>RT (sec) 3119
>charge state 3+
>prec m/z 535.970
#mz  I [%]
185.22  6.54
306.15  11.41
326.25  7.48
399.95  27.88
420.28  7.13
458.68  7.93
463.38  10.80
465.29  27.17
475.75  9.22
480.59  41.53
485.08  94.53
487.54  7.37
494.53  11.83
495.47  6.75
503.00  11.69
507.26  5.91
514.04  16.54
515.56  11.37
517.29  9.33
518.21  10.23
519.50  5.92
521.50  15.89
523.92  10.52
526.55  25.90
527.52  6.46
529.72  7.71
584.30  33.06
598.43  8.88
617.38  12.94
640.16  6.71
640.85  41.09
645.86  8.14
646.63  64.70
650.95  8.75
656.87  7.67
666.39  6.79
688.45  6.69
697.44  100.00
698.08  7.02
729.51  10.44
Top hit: VILLGHLGRDPEMR (90%)
Modified residues: none
Theoretical neutral mass: 1604.8821 Da
Share of listed intensity explained: 41%
Protein: Single-stranded DNA-binding protein (BAE27_01465, A0A1E7YQP3)
Position in protein: 7-20
Ion assignments: y2+ = 306.15, y8++ = 487.54, y10++ = 584.30, y11++ = 640.85, y12++ = 697.44, y12+++ = 465.29, y13+++ = 503.00, b3+ = 326.25, b9++ = 480.59, b12++ = 650.95, y12-H2O++ = 688.45, a2+ = 185.22

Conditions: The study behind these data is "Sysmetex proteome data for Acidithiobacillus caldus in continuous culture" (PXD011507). Organism of origin: Acidithiobacillus caldus. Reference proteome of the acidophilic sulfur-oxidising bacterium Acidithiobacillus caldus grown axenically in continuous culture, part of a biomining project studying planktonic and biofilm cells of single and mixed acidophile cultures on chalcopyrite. Enzyme used for proteolysis: trypsin. Peptides were fragmented with CID and the spectra were recorded on LTQ Orbitrap Elite. Fragments were measured at unit resolution, so match them within 0.5 m/z.